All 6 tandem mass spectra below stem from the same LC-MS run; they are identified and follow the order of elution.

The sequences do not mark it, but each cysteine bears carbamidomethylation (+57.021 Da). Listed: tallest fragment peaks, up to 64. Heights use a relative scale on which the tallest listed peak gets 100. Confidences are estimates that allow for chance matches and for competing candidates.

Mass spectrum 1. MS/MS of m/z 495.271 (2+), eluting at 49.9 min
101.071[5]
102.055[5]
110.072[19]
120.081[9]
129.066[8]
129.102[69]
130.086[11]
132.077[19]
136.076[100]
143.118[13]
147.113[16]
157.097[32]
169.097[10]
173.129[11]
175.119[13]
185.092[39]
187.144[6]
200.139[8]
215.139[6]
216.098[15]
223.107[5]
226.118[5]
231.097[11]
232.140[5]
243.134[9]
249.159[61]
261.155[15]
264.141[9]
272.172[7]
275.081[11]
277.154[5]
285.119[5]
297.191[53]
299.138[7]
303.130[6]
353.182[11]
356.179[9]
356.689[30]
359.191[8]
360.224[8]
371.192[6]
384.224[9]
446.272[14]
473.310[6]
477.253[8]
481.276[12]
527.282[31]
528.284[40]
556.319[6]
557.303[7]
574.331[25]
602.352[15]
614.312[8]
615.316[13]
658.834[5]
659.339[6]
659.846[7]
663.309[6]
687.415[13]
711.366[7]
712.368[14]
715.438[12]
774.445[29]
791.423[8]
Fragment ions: 101.07 Imm-Q | 175.12 y1 | 216.10 b2 | 232.14 y2 | 285.12 b3-18 | 303.13 b3 | 446.27 y4 | 556.32 y5-18 | 557.30 y5-17 | 574.33 y5 | 687.42 y6 | 774.45 y7
Call: TNSLQTLGR
Posterior probability: 90%
Not ruled out: none
Species: Mus musculus; Order taken from the database: T1-N2, T6-L7

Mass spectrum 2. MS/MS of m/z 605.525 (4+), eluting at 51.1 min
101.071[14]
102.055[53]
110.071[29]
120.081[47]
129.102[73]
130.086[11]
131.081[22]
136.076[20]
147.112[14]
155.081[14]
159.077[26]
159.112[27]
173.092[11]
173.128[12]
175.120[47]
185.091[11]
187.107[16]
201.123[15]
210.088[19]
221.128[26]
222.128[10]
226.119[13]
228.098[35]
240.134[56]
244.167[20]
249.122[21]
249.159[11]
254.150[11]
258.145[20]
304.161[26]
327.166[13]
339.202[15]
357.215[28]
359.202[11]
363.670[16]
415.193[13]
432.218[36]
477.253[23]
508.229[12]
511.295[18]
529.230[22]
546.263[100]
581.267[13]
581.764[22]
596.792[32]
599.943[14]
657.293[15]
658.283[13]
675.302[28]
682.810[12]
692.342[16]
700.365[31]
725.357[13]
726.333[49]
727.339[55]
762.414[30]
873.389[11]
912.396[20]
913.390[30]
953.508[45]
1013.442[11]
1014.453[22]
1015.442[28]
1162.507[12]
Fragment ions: 101.07 Imm-Q | 102.06 a1 | 110.07 Imm-H | 120.08 Imm-F | 175.12 y1 | 240.13 b2-18 | 258.15 b2 | 304.16 y2 | 339.20 b3-18 | 357.22 b3 | 415.19 y3-17 | 432.22 y3 | 511.30 b5-18 | 529.23 y4-17 | 546.26 y4 | 657.29 y5-18 | 658.28 y5-17 | 675.30 y5
Call: EKVTASSENFHVGENDENQER
Posterior probability: 90%
Not ruled out: none
Species: Mus musculus; Order taken from the database: E1-K2, T4-D16

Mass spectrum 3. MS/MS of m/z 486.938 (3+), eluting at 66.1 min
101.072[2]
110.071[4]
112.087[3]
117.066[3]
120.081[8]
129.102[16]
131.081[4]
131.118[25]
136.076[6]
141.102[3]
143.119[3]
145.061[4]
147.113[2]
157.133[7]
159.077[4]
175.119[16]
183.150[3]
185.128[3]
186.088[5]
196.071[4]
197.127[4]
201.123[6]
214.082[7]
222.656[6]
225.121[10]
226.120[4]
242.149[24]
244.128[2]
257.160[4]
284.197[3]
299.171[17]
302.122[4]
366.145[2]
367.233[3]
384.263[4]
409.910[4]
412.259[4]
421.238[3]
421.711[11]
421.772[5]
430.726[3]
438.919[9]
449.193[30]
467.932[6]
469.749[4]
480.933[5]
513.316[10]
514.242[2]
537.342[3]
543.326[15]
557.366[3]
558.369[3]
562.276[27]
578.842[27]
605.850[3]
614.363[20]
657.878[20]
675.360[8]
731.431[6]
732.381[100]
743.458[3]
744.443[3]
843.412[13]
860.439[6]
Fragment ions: 112.09 Imm-R-17 | 117.07 a2 | 145.06 b2 | 175.12 y1 | 214.08 b3-18 | 222.66 y3^2+ | 409.91 y11^3+ | 438.92 y12^3+ | 467.93 y13^3+ | 480.93 prec-18^3+ | 543.33 y9^2+ | 578.84 y10^2+ | 605.85 y11-17^2+ | 614.36 y11^2+ | 657.88 y12^2+ | 743.46 y6
Call: GSSAADKVVAEIRR
Posterior probability: 99%
Not ruled out: none
Species: Mus musculus; Order taken from the database: D6-V8, V9-E11, I12-R13
Looks chimeric with: LQGLLGCGR, 2+, precursor 487.27. Ions: 242.15 b2 | 299.17 b3 | 412.26 b4 | 449.19 y4 | 562.28 y5 | 675.36 y6 | 732.38 y7 | 860.44 y8

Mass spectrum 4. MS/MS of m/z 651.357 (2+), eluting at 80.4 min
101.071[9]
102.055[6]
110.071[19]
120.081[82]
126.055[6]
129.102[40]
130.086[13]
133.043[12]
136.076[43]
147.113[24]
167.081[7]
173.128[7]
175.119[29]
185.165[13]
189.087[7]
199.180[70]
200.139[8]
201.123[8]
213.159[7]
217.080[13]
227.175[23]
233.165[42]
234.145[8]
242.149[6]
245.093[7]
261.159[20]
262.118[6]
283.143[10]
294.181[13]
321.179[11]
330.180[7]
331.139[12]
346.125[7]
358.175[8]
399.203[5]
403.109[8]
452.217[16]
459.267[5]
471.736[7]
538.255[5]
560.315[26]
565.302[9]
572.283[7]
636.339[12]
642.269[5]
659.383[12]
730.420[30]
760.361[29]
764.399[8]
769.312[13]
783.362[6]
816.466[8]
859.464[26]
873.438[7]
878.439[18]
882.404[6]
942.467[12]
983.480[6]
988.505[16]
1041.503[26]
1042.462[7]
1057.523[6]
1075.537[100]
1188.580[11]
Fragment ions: 102.06 Imm-E | 175.12 y1 | 199.18 a2 | 227.18 b2 | 346.13 int. SEE | 459.27 y4 | 560.32 y5 | 659.38 y6 | 730.42 y7 | 859.46 y8 | 988.51 y9 | 1057.52 y10-18 | 1075.54 y10
Call: LISEEAVTNGLR
Posterior probability: 99%
Not ruled out: none
Species: Mus musculus; Order taken from the database: N9-L11
Looks chimeric with: IFYNQAIMSSK, 2+, precursor 651.33. Ions: 147.11 y1 | 234.15 y2 | 261.16 b2 | 321.18 y3 | 452.22 y4 | 565.30 y5 | 636.34 y6 | 764.40 y7 | 878.44 y8 | 1041.50 y9

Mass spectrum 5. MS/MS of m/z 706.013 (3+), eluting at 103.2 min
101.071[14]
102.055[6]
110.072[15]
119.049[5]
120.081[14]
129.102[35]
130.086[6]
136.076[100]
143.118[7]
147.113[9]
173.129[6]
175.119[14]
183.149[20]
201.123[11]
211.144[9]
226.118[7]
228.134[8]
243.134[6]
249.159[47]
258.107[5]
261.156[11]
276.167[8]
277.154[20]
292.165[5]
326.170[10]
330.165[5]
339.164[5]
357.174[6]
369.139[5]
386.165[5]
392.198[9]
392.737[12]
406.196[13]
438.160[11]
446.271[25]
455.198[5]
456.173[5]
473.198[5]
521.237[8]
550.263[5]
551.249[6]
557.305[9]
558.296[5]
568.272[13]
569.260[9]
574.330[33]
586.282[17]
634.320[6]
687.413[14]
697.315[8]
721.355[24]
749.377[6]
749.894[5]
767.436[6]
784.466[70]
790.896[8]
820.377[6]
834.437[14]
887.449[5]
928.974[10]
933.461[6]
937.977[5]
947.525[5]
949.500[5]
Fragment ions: 101.07 a1 | 102.06 Imm-E | 129.10 y1-18 | 130.09 y1-17 | 147.11 y1 | 258.11 b2 | 261.16 y2 | 326.17 int. PID | 330.17 int. SLE | 369.14 b3-17 | 386.17 b3 | 392.20 y3 | 456.17 b4-17 | 473.20 b4 | 521.24 y4 | 568.27 b5-18 | 569.26 b5-17 | 586.28 b5 | 634.32 y5 | 697.32 int. PIDENQ | 721.36 y6 | 834.44 y7
Call: QEQSLPIDENQLSLEMNK
Posterior probability: 99%
Not ruled out: none
Species: Mus musculus; Order taken from the database: Q1-E2, P6-Q11
Looks chimeric with: YLEVQYKPQVHIQM[+15.9949]TYPLQGLTR, 4+, precursor 706.12. Ions: 175.12 y1 | 276.17 y2 | 277.15 b2 | 406.20 b3 | 446.27 y4 | 574.33 y5 | 687.41 y6 | 784.47 y7 | 947.53 y8

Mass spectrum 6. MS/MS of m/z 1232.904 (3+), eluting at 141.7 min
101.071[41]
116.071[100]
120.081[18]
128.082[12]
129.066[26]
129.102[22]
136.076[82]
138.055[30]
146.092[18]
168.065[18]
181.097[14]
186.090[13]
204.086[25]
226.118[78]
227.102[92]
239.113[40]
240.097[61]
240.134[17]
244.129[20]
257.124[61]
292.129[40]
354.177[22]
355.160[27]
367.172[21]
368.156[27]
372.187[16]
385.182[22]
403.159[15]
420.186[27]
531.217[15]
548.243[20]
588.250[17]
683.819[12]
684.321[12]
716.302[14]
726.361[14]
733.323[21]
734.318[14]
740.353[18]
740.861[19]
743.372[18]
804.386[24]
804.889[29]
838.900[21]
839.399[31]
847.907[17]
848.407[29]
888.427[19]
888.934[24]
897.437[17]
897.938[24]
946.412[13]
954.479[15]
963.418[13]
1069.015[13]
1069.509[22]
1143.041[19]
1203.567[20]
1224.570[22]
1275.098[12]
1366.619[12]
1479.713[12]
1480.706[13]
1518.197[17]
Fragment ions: 101.07 Imm-Q | 116.07 y1 | 120.08 Imm-F | 136.08 Imm-Y | 226.12 y2-18 | 227.10 y2-17 | 240.13 b2-18 | 244.13 y2 | 354.18 y3-18 | 355.16 y3-17 | 372.19 y3 | 385.18 int. QQQ | 420.19 int. QYQ | 548.24 int. QYQQ | 683.82 b11^2+ | 684.32 b11^2+ iso1 | 740.35 b12^2+ | 740.86 b12^2+ iso1 | 743.37 b6 | 804.39 b13^2+ | 804.89 b13^2+ iso1 | 838.90 b14-18^2+ | 839.40 b14-17^2+ | 847.91 b14^2+ | 848.41 b14^2+ iso1 | 888.43 b15-18^2+ | 888.93 b15-17^2+ | 897.44 b15^2+ | 897.94 b15^2+ iso1 | 1069.02 b18^2+ | 1069.51 b18^2+ iso1 | 1203.57 b10 | 1366.62 b11 | 1479.71 b12 | 1480.71 b12 iso1
Call: EKAEERPTFDYLQSVLDDFYTATEGQYQQQP
Posterior probability: 90%
Not ruled out: none
Species: Mus musculus; Order taken from the database: E1-R6, P7-D10, L16-D18, F19-Q28

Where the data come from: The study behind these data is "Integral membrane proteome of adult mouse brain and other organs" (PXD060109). The origin of the sample is Mus musculus. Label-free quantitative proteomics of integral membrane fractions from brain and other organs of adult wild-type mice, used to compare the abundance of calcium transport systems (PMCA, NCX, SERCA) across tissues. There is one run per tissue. The sample: genotype: wild type; material: lung; extract: integral membrane fraction (carbonate-extracted); time: adult. The protein sample was treated with trypsin for digestion.